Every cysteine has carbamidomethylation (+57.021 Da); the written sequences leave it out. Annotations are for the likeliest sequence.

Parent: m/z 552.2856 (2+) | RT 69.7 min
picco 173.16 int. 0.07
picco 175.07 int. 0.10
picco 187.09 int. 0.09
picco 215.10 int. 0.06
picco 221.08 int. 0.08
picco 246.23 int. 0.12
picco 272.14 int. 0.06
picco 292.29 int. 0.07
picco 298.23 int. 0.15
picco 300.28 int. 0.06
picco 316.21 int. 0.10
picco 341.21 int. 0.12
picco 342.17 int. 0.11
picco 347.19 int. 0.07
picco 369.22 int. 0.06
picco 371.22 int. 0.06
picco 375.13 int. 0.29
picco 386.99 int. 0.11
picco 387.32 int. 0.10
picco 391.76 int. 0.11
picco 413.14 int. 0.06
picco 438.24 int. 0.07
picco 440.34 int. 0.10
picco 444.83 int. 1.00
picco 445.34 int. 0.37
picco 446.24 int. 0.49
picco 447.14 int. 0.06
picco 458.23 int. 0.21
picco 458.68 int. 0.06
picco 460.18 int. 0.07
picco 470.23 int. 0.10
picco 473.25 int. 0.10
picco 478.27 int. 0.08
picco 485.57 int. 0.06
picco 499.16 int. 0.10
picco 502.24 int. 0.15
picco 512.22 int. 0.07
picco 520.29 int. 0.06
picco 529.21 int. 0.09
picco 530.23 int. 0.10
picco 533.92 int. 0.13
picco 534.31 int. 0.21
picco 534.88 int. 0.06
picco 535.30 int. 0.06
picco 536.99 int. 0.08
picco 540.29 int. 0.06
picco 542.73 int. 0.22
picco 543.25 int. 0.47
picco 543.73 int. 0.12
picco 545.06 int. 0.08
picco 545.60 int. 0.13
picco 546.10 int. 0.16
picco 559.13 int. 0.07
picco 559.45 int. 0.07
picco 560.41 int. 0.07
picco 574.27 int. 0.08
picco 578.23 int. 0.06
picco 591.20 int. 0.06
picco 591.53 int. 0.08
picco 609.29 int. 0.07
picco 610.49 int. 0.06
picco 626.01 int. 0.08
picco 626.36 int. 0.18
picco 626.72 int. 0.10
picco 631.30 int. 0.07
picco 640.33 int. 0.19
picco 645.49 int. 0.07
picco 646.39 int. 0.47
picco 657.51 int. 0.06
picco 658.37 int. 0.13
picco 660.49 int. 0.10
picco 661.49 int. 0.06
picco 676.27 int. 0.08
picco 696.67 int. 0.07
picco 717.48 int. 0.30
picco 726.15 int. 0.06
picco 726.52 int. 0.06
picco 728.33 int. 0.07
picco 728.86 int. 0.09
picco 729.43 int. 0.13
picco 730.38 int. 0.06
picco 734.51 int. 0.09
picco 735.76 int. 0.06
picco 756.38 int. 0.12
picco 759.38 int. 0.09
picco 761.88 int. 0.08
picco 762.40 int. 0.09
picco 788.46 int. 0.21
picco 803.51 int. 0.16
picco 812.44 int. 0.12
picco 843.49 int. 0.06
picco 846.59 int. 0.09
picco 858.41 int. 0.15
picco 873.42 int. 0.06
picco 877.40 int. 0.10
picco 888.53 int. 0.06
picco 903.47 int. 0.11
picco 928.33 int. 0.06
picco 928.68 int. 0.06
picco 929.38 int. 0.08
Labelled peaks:
246.23,y2 +AR
375.13,y3 +E
446.24,y4 +A
646.39,y6 +SL
717.48,y7 +A
788.46,y8 +A
316.21,b3 +DSL
387.32,b4 +A
458.23,b5 +A
658.37,b7 +SL
729.43,b8 +A
858.41,b9 +E
298.23,b3-H2O
369.22,b4-H2O
440.34,b5-H2O
640.33,b7-H2O
175.07,a2 or y1
543.25,prec-H2O^2+
447.14,y4 isotope
730.38,b8 isotope
Ranking:
  DSLAASLAEAR 99%
Modifications: none | Intensity explained: 32% | Backbone bonds with an ion: 6 of 10 | Measured neutral mass: 1102.557 Da | Residues whose order the peaks leave open: D1-L3, S6-L7, A10-R11

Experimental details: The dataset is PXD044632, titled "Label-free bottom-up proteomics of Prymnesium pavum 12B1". The biological source of the sample is Prymnesium parvum. Experimental condition: strain: 12B1; material: lyophilized cell pellet; extract: tryptic peptides (urea/SDS lysate). The proteins were cleaved with trypsin. Acquisition: CID on Orbitrap Fusion. Fragment tolerance: 0.5 m/z.